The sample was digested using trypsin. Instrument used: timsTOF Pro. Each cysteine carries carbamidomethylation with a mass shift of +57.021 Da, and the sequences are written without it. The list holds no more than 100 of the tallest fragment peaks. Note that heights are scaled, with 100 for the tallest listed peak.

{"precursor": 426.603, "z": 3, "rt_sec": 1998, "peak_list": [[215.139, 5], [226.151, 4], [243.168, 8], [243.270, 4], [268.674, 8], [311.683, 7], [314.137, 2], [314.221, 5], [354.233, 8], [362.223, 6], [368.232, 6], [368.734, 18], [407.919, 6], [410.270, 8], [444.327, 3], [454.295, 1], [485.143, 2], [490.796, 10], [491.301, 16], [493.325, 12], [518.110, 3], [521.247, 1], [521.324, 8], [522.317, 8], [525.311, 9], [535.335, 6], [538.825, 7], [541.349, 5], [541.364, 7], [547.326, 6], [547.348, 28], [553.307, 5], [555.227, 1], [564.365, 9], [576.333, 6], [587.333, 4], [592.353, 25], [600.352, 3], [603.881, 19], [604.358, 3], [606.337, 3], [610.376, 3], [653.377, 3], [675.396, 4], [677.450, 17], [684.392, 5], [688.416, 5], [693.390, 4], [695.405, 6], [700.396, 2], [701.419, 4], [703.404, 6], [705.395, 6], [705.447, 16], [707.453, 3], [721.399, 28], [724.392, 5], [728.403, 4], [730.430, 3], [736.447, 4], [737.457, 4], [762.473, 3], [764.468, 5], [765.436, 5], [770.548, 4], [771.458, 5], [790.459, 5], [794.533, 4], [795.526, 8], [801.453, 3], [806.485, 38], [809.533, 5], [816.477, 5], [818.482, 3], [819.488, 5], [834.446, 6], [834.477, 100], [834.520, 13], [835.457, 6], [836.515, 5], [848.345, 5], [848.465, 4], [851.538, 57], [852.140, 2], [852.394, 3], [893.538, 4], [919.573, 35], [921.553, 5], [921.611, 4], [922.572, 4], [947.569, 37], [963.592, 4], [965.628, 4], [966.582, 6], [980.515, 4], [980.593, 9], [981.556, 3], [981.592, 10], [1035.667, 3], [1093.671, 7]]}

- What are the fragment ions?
  y5+	541.364
y7+	794.533
y8+	851.538
y9+	980.593
y9++	490.796
y10+	1093.671
y10++	547.348
y11++	603.881
b8+	834.477
b9+	947.569
y2-NH3+	243.168
y8-NH3+	834.520
y10-NH3++	538.825
b8-H2O+	816.477
a8+	806.485
a9+	919.573
PRPIA internal	535.335
y9+ isotope	981.592

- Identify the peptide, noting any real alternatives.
  ALLEGPRPIALK
Confidence: 0.99

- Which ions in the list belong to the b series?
  b8 and b9.

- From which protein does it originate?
  Ribonuclease BN (CCNA_01916, A0A0H3CAM7), residues 310 to 321.